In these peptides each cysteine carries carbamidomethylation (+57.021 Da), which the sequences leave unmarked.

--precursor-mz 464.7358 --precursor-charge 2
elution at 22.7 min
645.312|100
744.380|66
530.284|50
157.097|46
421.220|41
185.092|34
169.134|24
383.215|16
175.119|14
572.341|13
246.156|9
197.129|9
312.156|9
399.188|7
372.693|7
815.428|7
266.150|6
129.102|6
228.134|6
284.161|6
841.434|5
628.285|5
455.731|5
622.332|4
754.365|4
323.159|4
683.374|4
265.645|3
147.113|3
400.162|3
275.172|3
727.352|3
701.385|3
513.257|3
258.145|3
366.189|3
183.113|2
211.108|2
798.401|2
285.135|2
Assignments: 157.10 is a2 | 169.13 is int(PV-CO) | 175.12 is y1 | 185.09 is b2 | 197.13 is int(PV) | 246.16 is y2 | 265.65 is y4^2 | 266.15 is b3-H2O | 284.16 is b3 | 285.14 is int(FH) | 312.16 is int(PVD) | 323.16 is y5^2 | 366.19 is y3-NH3 | 372.69 is y6^2 | 383.22 is y3 | 399.19 is b4 | 400.16 is int(DFH) | 421.22 is y7^2 | 455.73 is prec-H2O^2 | 513.26 is y4-NH3 | 530.28 is y4 | 628.29 is y5-NH3 | 645.31 is y5 | 727.35 is y6-NH3 | 744.38 is y6 | 841.43 is y7
Best candidate: SPVDFHAR
Match probability: 99%
Close rivals: -
PTMs: none | Molecular formula: C41H61N13O12 | Intensity explained: 88% | Backbone bonds with an ion: 7 of 7 | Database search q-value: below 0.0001 | Organism: Sulfurospirillum multivorans | Precursor neutral mass: 927.457 Da

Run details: Species in the dataset: Sulfurospirillum multivorans and Sulfurospirillum cavolei NBRC 109482. Sample details: material: cells; extract: crude extract, short SDS gel cleanup. The peptides result from digestion with trypsin. The instrument was Orbitrap Fusion, and the fragmentation method was HCD.